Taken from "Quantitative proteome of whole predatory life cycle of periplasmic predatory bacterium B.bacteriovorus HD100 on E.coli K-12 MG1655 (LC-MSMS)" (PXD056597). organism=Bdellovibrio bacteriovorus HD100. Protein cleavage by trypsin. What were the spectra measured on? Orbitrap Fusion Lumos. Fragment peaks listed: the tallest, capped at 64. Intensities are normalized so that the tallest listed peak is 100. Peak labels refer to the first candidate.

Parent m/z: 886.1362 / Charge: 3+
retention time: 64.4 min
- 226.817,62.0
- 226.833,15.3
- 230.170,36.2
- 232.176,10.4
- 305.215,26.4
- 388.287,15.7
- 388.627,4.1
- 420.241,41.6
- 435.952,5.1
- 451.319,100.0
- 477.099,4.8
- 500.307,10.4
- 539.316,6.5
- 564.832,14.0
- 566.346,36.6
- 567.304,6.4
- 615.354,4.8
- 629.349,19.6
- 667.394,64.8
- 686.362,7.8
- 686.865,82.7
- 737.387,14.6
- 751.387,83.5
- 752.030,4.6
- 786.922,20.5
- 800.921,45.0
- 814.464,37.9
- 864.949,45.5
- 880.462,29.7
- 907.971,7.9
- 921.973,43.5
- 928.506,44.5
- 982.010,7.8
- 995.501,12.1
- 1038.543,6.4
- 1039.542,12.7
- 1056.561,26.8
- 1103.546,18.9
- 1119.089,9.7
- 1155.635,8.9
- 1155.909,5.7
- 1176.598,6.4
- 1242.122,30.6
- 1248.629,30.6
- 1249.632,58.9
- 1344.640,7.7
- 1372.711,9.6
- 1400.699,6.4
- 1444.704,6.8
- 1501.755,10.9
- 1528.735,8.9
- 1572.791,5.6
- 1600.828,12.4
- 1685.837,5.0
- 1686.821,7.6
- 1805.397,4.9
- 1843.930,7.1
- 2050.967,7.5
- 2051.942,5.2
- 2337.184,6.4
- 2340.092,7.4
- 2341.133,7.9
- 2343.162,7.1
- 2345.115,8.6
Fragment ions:
451.32  y1
566.35  y2
667.39  y3
814.46  y4
928.51  y5
1056.56  y6
1155.64  y7
1528.74  y10
1119.09  y13++
420.24  b1
567.30  b2
500.31  b3++
564.83  b4++
629.35  b5++
1372.71  b6
686.87  b6++
1501.76  b7
751.39  b7++
1600.83  b8
800.92  b8++
864.95  b9++
921.97  b10++
995.50  b11++
1103.55  b13++
1038.54  y6-H2O
1039.54  y6-NH3
539.32  a2
880.46  precursor-NH3+++
305.22  tag ion
Best hit: [+304.2071]-DFK[+304.2071]EEDEVQNFTDK[+304.2071] - near certain
Mods: a TMTpro tag on the N-terminus, a TMTpro tag on K3 and a TMTpro tag on K14 | Chemical formula: C99[13C]21H185N21[15N]6O39 | Backbone bonds with an ion: 13 of 13 | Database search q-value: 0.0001 | From protein: Chaperone protein HtpG (htpG, P61184) | Residues: 179-192 | Species: Bdellovibrio bacteriovorus